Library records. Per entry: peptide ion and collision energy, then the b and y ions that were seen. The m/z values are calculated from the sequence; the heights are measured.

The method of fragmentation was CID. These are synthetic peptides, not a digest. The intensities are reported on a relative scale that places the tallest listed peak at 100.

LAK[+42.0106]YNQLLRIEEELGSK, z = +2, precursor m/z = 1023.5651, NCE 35
291.166	4	y3
355.234	24	b3
404.250	33	y4
518.297	9	b4
530.785	4	y9^2
533.293	33	y5
571.838	3	b9^2
587.327	2	y10^2
628.380	4	b10^2
632.340	3	b5
643.869	10	y11^2
662.336	45	y6
692.901	7	b11^2
707.899	2	y12^2
757.422	10	b12^2
760.399	10	b6
764.920	16	y13^2
791.378	24	y7
821.944	25	b13^2
846.452	13	y14^2
873.483	7	b7
904.462	37	y8
906.996	15	b15^2
931.505	66	y15^2
950.512	12	b16^2
967.023	22	y16^2
986.567	15	b8
1060.563	41	y9
1142.668	38	b9
1173.647	22	y10
1255.752	38	b10
1286.731	21	y11
1384.795	100	b11
1414.790	17	y12
1513.837	65	b12
1528.833	40	y13
1642.880	78	b13
1691.896	17	y14
1755.964	58	b14
1812.985	30	b15
1900.017	13	b16

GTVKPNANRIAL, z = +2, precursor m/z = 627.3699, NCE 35
386.240	1	b4
434.754	2	y8^2
469.762	5	b9^2
498.801	19	y9^2
526.304	7	b10^2
548.335	5	y10^2
561.823	10	b11^2
586.367	3	y5
598.859	1	y11^2
657.404	2	y6
771.447	3	y7
868.500	100	y8
996.595	4	y9

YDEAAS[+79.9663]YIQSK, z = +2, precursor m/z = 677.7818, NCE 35
234.145	40	y2
279.098	62	b2
319.679	1	y5^2
362.203	54	y3
403.178	5	y6^2
408.140	45	b3
438.697	10	y7^2
474.215	2	y8^2
475.287	51	y4
479.177	59	b4
538.737	24	y9^2
550.214	34	b5
596.250	4	y10^2
638.351	48	y5
717.213	1	b6
805.349	100	y6
876.386	76	y7
880.276	10	b7
947.423	53	y8
993.360	6	b8
1076.466	22	y9
1121.419	13	b9
1191.493	10	y10
1208.451	4	b10

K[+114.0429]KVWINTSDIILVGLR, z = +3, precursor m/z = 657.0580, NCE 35
279.192	1	y5^2
288.203	9	y2
328.698	2	b4^2
335.734	1	y6^2
345.224	49	y3
371.240	6	b2
385.240	5	b5^2
392.276	1	y7^2
442.261	4	b6^2
444.293	56	y4
470.309	4	b3
492.785	8	b7^2
493.306	9	y9^2
536.301	17	b8^2
543.830	7	y10^2
557.377	56	y5
593.814	26	b9^2
600.851	11	y11^2
650.356	20	b10^2
670.461	62	y6
706.898	41	b11^2
750.433	2	y13^2
763.440	100	b12^2
769.472	11	b5
783.545	15	y7
799.967	4	y14^2
812.975	59	b13^2
841.485	32	b14^2
864.014	4	y15^2
883.515	8	b6
898.572	36	y8
984.562	3	b7
985.604	13	y9
1071.595	1	b8
1086.652	5	y10
1186.621	3	b9
1200.695	1	y11

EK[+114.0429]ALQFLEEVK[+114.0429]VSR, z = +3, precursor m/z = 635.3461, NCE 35
262.151	53	y2
302.182	7	y4^2
342.687	19	b5^2
351.716	14	y5^2
361.219	70	y3
372.188	11	b2
416.222	8	b6^2
443.225	5	b3
472.764	8	b7^2
480.759	19	y7^2
537.285	40	b8^2
556.309	6	b4
601.806	28	b9^2
603.357	100	y4
610.835	67	y9^2
651.340	7	b10^2
674.865	10	y10^2
684.367	8	b5
702.426	51	y5
731.407	19	y11^2
766.925	44	y12^2
772.409	16	b11^2
821.944	25	b12^2
831.468	54	y6
865.460	20	b13^2
887.994	3	y13^2
944.520	6	b7
960.511	51	y7
1073.595	13	y8
1202.605	3	b9
1220.663	4	y9
1301.674	3	b10

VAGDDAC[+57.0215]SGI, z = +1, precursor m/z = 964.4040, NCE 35
343.161	4	b4
436.186	35	y4
458.188	12	b5
507.223	26	y5
529.225	35	b6
622.250	16	y6
689.256	65	b7
737.277	6	y7
776.288	57	b8
794.299	100	y8
833.309	74	b9
865.336	18	y9

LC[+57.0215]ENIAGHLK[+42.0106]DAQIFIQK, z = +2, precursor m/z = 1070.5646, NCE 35
388.255	13	y3
403.165	4	b3
504.750	5	b9^2
517.208	12	b4
535.324	44	y4
566.822	3	y9^2
589.803	4	b10^2
623.364	4	y10^2
630.292	19	b5
647.316	3	b11^2
648.408	27	y5
682.835	8	b12^2
691.893	10	y11^2
701.329	15	b6
720.404	6	y12^2
746.864	22	b13^2
755.922	11	y13^2
758.350	12	b7
776.466	16	y6
803.406	24	b14^2
812.464	16	y14^2
847.504	100	y7
869.486	39	y15^2
876.941	14	b15^2
895.409	45	b8
933.483	24	b16^2
934.007	32	y16^2
962.531	43	y8
997.512	46	b17^2
1008.493	51	b9
1014.023	21	y17^2
1132.636	39	y9
1178.599	41	b10
1245.720	67	y10
1293.626	96	b11
1364.663	35	b12
1382.779	39	y11
1439.801	89	y12
1492.721	39	b13
1510.838	67	y13
1605.805	65	b14
1623.922	4	y14
1737.965	4	y15
1752.874	35	b15
1865.958	36	b16
1867.007	45	y16
1994.016	8	b17

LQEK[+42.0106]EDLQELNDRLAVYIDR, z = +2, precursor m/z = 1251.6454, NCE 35
371.193	1	b3
403.230	2	y3
541.298	2	b4
566.293	12	y4
665.362	8	y5
670.341	2	b5
674.373	7	y11^2
736.399	9	y6
738.894	2	y12^2
749.357	2	b12^2
785.368	10	b6
802.923	4	y13^2
849.483	17	y7
859.465	100	y14^2
898.452	5	b7
916.979	32	y15^2
981.500	5	y16^2
1005.584	24	y8
1026.510	7	b8
1066.553	48	y17^2
1107.076	1	b18^2
1120.611	3	y9
1131.074	11	y18^2
1155.553	8	b9
1164.589	1	b19^2
1234.654	25	y10
1268.637	4	b10
1347.738	5	y11
1382.680	1	b11
1497.707	15	b12
1653.808	6	b13
1717.923	4	y14
1766.892	3	b14
1837.929	4	b15
1936.997	6	b16

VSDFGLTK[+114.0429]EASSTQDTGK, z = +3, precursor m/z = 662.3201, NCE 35
187.108	1	b2
204.134	1	y2
302.135	11	b3
305.182	10	y3
325.161	2	y6^2
368.677	3	y7^2
412.193	4	y8^2
420.209	11	y4
447.712	2	y9^2
449.203	11	b4
481.751	3	b8^2
506.225	7	b5
512.233	4	y10^2
546.272	11	b9^2
548.267	18	y5
581.791	16	b10^2
619.309	41	b6
625.307	11	b11^2
633.302	28	y11^2
649.315	24	y6
683.826	67	y12^2
719.346	6	b13^2
720.356	10	b7
736.347	41	y7
740.368	23	y13^2
768.879	58	y14^2
783.376	5	b14^2
823.379	60	y8
840.889	11	b15^2
842.413	64	y15^2
891.413	24	b16^2
894.416	21	y9
899.926	96	y16^2
919.924	2	b17^2
943.442	100	y17^2
962.494	6	b8
1023.459	7	y10
1091.537	4	b9
1162.574	4	b10
1249.606	2	b11

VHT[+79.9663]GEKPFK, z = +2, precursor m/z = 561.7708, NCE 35
237.135	69	b2
238.089	6	b4^2
260.168	27	y4^2
294.181	3	y2
302.610	100	b5^2
324.689	2	y5^2
391.234	31	y3
415.184	27	b7^2
418.149	11	b3
443.707	1	y7^2
475.170	2	b4
488.718	4	b8^2
519.329	26	y4
604.213	23	b5
648.372	3	y5
705.393	40	y6
732.308	17	b6
886.407	31	y7
976.429	7	b8

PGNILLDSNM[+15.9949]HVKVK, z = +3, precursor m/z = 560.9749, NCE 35
187.642	1	y3^2
246.181	7	y2
269.124	22	b3
305.705	1	y5^2
374.276	7	y3
379.223	3	y6^2
382.208	22	b4
436.245	4	y7^2
473.345	7	y4
479.761	40	y8^2
495.293	19	b5
537.274	23	y9^2
593.816	29	y10^2
604.790	12	b11^2
608.377	7	b6
610.404	10	y5
650.358	100	y11^2
654.324	7	b12^2
706.900	20	y12^2
718.372	13	b13^2
723.404	27	b7
757.439	3	y6
763.922	49	y13^2
767.906	12	b14^2
792.432	63	y14^2
810.436	1	b8
924.479	2	b9
958.514	2	y8
1071.514	1	b10
1073.541	3	y9

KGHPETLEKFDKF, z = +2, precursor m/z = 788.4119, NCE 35
294.181	10	y2
323.183	18	b3
409.208	5	y3
510.777	2	b9^2
549.278	6	b5
556.277	7	y4
584.311	8	b10^2
627.324	10	y10^2
641.825	51	b11^2
650.326	3	b6
684.372	14	y5
695.854	30	y11^2
705.872	100	b12^2
724.364	33	y12^2
763.410	8	b7
813.414	4	y6
892.452	21	b8
926.498	3	y7
1020.547	19	b9
1027.546	8	y8
1156.589	4	y9
1167.616	10	b10
1253.641	53	y10
1282.643	33	b11
1390.700	1	y11
1447.722	2	y12